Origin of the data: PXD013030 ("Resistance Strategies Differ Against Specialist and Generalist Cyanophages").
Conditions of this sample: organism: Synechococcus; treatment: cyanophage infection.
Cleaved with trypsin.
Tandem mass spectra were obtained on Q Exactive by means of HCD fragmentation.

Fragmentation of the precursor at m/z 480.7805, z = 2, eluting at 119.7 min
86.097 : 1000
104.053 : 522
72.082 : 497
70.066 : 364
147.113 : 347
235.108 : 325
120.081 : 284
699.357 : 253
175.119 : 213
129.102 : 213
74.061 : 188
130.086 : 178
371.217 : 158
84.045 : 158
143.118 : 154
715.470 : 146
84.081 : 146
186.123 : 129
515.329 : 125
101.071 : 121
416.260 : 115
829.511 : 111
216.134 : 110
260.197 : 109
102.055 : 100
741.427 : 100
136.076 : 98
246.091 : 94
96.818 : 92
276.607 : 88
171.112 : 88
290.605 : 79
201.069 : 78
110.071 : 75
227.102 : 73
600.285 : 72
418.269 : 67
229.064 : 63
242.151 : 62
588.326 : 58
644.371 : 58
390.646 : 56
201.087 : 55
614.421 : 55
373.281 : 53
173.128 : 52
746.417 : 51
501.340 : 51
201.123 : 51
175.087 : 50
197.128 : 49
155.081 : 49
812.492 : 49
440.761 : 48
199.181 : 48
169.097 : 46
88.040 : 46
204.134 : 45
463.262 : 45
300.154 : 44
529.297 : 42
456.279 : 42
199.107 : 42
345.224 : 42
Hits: {"MNTLQLIK": "99%"}
Calculated mass: 959.5474 Da
Precursor mass error: -1.0 ppm
Matched intensity: 43%
Cleavages seen: 7 of 7
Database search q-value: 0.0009
Annotation:
imm(T)	74.061
imm(Q-NH3)	84.045
imm(K-NH3)	84.081
imm(L/I)	86.097
imm(Q)	101.071
imm(M)	104.053
y1-H2O	129.102
y1-NH3	130.086
y1	147.113
b2-NH3	229.064
b2	246.091
y2	260.197
y3	373.281
int. TLQL	456.279
y4	501.340
y5	614.421
y6	715.470
y7-NH3	812.492
y7	829.511
Another precursor seems to contribute: EAVVVTTPEVAAVR [z=3] - y1 175.119, b2 201.087, b3 300.154, y3 345.224, y4 416.260, y5 515.329, y6 644.371, y7 741.427